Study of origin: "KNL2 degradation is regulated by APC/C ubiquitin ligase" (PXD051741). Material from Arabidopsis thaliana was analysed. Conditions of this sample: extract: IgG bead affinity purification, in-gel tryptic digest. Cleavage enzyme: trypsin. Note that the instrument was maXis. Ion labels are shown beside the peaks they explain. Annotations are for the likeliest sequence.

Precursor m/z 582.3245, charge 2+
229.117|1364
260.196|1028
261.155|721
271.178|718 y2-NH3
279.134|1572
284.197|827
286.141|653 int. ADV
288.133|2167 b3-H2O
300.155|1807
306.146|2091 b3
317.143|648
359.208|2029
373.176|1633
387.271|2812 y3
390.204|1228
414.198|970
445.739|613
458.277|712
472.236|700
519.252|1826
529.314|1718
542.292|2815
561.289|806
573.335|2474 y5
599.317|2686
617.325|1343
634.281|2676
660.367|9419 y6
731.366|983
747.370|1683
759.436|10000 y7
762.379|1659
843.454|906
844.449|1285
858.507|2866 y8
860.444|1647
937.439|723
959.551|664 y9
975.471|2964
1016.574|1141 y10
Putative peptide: FGTVVSADVIR - 0.99
Precursor mass error: -0.2 ppm | Explained intensity: 46% | Cleavages seen: 7 of 10 | Neutral mass: 1162.634 Da